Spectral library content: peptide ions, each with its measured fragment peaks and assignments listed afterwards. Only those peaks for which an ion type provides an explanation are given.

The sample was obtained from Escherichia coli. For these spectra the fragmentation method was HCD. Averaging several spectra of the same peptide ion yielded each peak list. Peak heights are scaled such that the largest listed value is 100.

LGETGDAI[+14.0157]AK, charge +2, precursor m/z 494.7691
(74.061, 2) <imm T>
(84.045, 7) <imm E-H2O>
(84.081, 5) <imm K-NH3>
(86.097, 100) <imm L/I>
(102.055, 16) <imm E>
(129.102, 8) <y1-H2O>
(130.086, 3) <y1-NH3>
(143.118, 9) <a2>
(147.113, 9) <y1>
(159.077, 2) <int(TG)>
(171.113, 20) <b2>
(200.139, 7) <y2-H2O>
(201.123, 3) <y2-NH3>
(218.150, 11) <y2>
(244.093, 3) <int(GDA)>
(300.155, 4) <b3>
(345.249, 4) <y3>
(416.286, 6) <y4>
(485.768, 5) <precursor-H2O^2>
(588.335, 8) <y6>
(689.382, 10) <y7>
(875.447, 5) <y9>
Confidence in the match: 99%

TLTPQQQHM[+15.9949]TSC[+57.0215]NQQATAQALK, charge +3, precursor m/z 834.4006
(187.144, 100) <a2>
(215.139, 70) <b2>
(260.197, 6) <y2>
(316.187, 26) <b3>
(331.236, 13) <y3>
(354.177, 8) <int(PQQ)>
(459.293, 9) <y4>
(482.234, 7) <int(PQQQ)>
(530.329, 17) <y5>
(619.298, 6) <int(PQQQH)>
(631.380, 24) <y6>
(702.419, 43) <y7>
(729.334, 9) <y19^3>
(763.025, 6) <y20^3>
(763.367, 11) <y20^3 13C>
(813.447, 9) <y8-NH3>
(830.474, 22) <y8>
(941.504, 6) <y9-NH3>
(958.543, 21) <y9>
(1044.974, 6) <y18^2>
(1061.508, 17) <y19-CH4SO^2>
(1062.007, 36) <y19-CH4SO^2 13C>
(1072.579, 8) <y10>
(1084.503, 8) <y19-H2O^2>
(1093.509, 39) <y19^2>
(1094.012, 60) <y19^2 13C>
(1112.022, 8) <y20-CH4SO^2>
(1135.519, 6) <y20-NH3^2>
(1144.036, 15) <y20^2>
(1144.533, 29) <y20^2 13C>
Confidence in the match: 95%

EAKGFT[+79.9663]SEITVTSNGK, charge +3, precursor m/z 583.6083
(120.081, 26) <imm F>
(129.102, 7) <y1-H2O>
(130.086, 3) <y1-NH3>
(147.113, 6) <y1>
(161.092, 37) <int(TS-CO)>
(171.076, 47) <int(TS-H2O)>
(189.087, 37) <int(TS)>
(197.128, 10) <int(IT-H2O)>
(199.071, 10) <int(SE-H2O)>
(204.134, 10) <y2>
(215.139, 19) <int(IT)>
(217.082, 13) <int(SE)>
(225.123, 3) <int(EI-H2O)>
(243.134, 6) <int(EI)>
(284.160, 3) <int(TVT-H2O)>
(301.150, 8) <y3-NH3>
(302.171, 4) <int(TVT)>
(318.176, 15) <y3>
(330.165, 4) <int(SEI)>
(369.175, 3) <b4-NH3>
(388.182, 7) <y4-NH3>
(405.209, 27) <y4>
(431.213, 6) <int(SEIT)>
(488.246, 4) <y5-H2O>
(489.229, 9) <y5-NH3>
(506.256, 64) <y5>
(605.325, 36) <y6>
(688.362, 6) <y7-H2O>
(689.347, 5) <y7-NH3>
(706.372, 100) <y7>
(801.447, 3) <y8-H2O>
(819.456, 39) <y8>
(930.489, 5) <y9-H2O>
(948.499, 23) <y9>
(1035.532, 5) <y10>
Confidence in the match: 90%
Other contenders: EAKGFTS[+79.9663]EITVTSNGK (prob. 10%)

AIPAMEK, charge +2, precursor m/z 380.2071
(102.055, 3) <imm E>
(104.053, 14) <imm M>
(129.102, 15) <y1-H2O>
(130.086, 6) <y1-NH3>
(141.102, 7) <int(PA-CO)>
(147.113, 13) <y1>
(157.133, 100) <a2>
(169.097, 19) <int(PA)>
(185.128, 21) <b2>
(258.145, 6) <y2-H2O>
(261.091, 4) <int(ME)>
(276.156, 10) <y2>
(288.145, 65) <y5^2>
(300.135, 9) <int(PAM)>
(407.195, 17) <y3>
(429.179, 13) <int(PAME)>
(478.232, 24) <y4>
(557.279, 4) <y5-H2O>
(575.283, 64) <y5>
Confidence in the match: 99%

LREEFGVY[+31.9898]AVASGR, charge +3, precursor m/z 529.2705
(120.081, 52) <imm F>
(136.076, 17) <imm Y>
(158.092, 13) <y1-NH3>
(175.119, 36) <y1>
(232.140, 11) <y2>
(253.165, 8) <b2-NH3>
(302.146, 12) <y3-NH3>
(319.172, 27) <y3>
(329.182, 8) <int(AVAS)>
(390.209, 74) <y4>
(489.276, 38) <y5>
(560.315, 32) <y6>
(704.373, 12) <a6>
(732.365, 100) <b6>
(737.356, 9) <y7-H2O>
(755.362, 17) <y7>
(803.436, 29) <a7>
(831.437, 18) <b7>
Confidence in the match: 99%